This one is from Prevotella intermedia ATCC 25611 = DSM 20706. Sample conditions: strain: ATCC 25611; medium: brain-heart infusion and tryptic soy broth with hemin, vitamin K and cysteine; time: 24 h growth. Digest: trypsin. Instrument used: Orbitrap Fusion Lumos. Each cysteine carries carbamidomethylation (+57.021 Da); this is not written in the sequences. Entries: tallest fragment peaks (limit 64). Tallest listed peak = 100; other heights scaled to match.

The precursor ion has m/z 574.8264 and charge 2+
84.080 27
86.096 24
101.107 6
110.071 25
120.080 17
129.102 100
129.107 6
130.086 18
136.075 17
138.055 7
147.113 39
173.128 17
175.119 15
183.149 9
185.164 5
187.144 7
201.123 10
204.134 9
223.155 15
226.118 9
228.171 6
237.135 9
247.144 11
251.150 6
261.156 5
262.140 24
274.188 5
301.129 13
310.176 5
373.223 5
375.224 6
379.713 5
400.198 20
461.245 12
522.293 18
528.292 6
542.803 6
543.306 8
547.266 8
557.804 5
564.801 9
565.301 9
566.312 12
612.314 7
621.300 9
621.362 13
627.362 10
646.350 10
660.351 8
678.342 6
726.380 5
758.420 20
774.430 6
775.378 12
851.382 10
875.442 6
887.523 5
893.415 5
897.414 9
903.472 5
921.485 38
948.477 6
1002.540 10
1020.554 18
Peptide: KVYHVFLDK, very strong, 99%
Mods: none
Molecular formula: C56H85N13O13
Monoisotopic mass: 1147.6390 Da
Intensity explained: 68%
Backbone bonds with an ion: 8 of 8
Assignments: 147.113: y1, 262.140: y2, 375.224: y3, 522.293: y4, 621.362: y5, 758.420: y6, 379.713: y6^2, 921.485: y7, 461.245: y7^2, 1020.554: y8, 228.171: b2, 528.292: b4, 627.362: b5, 774.430: b6, 887.523: b7, 1002.540: b8, 129.102: y1-18, 130.086: y1-17, 903.472: y7-18, 373.223: b3-18, 101.107: a1, 566.312: prec-17^2, 237.135: int HV, 247.144: int VF, 301.129: int YH, 400.198: int VYH, 547.266: int YHVF, 84.080: imm(K-17), 86.096: imm(L/I), 110.071: imm(H), 120.080: imm(F), 136.075: imm(Y)